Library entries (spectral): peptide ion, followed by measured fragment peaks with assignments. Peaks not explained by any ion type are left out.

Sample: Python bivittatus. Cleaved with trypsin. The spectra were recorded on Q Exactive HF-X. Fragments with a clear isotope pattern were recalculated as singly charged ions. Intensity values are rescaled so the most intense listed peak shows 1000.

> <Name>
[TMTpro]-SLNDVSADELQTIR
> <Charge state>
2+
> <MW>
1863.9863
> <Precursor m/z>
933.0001
Product m/z;Int.;label
1348.692;116;b_10
1343.647;61;y_12-NH3
1235.608;238;b_9
1131.600;922;y_10
1106.564;293;b_8
1032.532;319;y_9
991.539;107;b_7
920.500;136;b_6
833.469;340;b_5
759.436;1000;y_6
734.400;701;b_4
630.394;312;y_5
619.374;126;b_3
517.309;60;y_4
505.330;148;b_2
392.247;356;b_1
389.250;66;y_3
364.252;75;a_1
305.214;214;whole tag
288.203;62;y_2
175.119;395;y_1
Conf.: very high, 99%

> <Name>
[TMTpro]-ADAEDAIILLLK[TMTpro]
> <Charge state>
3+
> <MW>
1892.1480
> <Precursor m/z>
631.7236
Product m/z;Int.;label
1216.671;11;b_9
1103.590;91;b_8
990.506;472;b_7
962.510;17;a_7
903.659;28;y_5
877.422;1000;b_6
849.427;11;a_6
806.385;464;b_5
790.572;97;y_4
788.374;22;b_5-H2O
691.359;41;b_4
677.488;157;y_3
564.404;359;y_2
562.317;75;b_3
491.279;50;b_2
451.320;429;y_1
376.252;17;b_1
316.113;11;int DAE
305.215;25;whole tag
245.077;28;int ED
227.175;45;int II
227.067;11;int ED-H2O
199.181;57;int II-CO
Conf.: very high, 99%

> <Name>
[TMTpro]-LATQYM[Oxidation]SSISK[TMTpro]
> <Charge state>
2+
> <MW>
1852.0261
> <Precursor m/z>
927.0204
Product m/z;Int.;label
1853.032;1000;prec
1435.742;76;y_10
1402.726;40;b_10
1371.745;196;y_10-CH4SO
1364.706;59;y_9
1338.723;67;b_10-CH4SO
1315.689;50;b_9
1300.708;130;y_9-CH4SO
1297.678;51;b_9-H2O
1263.659;47;y_8
1251.690;73;b_9-CH4SO
1202.604;50;b_8
1199.661;89;y_8-CH4SO
1184.594;47;b_8-H2O
1138.604;76;b_8-CH4SO
1135.599;86;y_7
1115.571;54;b_7
1071.601;192;y_7-CH4SO
1051.576;73;b_7-CH4SO
1028.543;71;b_6
972.535;63;y_6
964.541;116;b_6-CH4SO
918.018;42;prec-H2O²⁺
908.538;234;y_6-CH4SO
881.506;266;b_5
853.510;293;a_5
825.500;240;y_5
738.468;199;y_4
718.442;342;b_4
700.432;65;b_4-H2O
690.446;77;a_4
651.436;157;y_3
590.383;203;b_3
562.389;32;a_3
538.352;490;y_2
489.336;376;b_2
451.320;304;y_1
418.299;588;b_1
390.304;168;a_1
305.214;200;whole tag
Conf.: very high, 99%

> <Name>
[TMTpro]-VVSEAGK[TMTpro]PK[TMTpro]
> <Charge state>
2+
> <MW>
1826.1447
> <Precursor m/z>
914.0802
Product m/z;Int.;label
1827.151;1000;prec
1423.876;73;y_8
1324.808;57;y_7
1279.786;167;b_7
1251.792;31;a_7
1237.778;17;y_6
1108.733;50;y_5
1037.696;47;y_4
980.675;13;y_3
847.485;12;b_6
790.463;31;b_5
719.426;37;b_4
590.383;20;b_3
548.373;208;y_2
503.351;58;b_2
404.283;116;b_1
376.288;34;a_1
305.214;46;whole tag
Conf.: very high, 99%

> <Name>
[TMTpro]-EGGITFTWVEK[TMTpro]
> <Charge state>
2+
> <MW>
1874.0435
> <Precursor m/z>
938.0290
Product m/z;Int.;label
1875.051;1000;prec
1441.801;78;y_10
1424.739;105;b_10
1384.776;16;y_9
1327.756;18;y_8
1295.696;134;b_9
1267.698;15;a_9
1214.674;122;y_7
1196.628;115;b_8
1178.618;77;b_8-H2O
1168.633;68;a_8
1113.627;96;y_6
1010.548;221;b_7
992.538;104;b_7-H2O
982.555;26;a_7
966.563;160;y_5
909.502;156;b_6
891.491;77;b_6-H2O
881.506;49;a_6
865.513;184;y_4
762.432;172;b_5
744.421;49;b_5-H2O
734.436;18;a_5
679.431;210;y_3
661.384;230;b_4
633.390;120;a_4
580.363;295;y_2
562.352;37;y_2-H2O
548.300;158;b_3
491.279;59;b_2
451.320;361;y_1
434.257;232;b_1
406.263;50;a_1
305.214;146;whole tag
159.092;48;W immonium
120.081;39;F immonium
Conf.: very high, 99%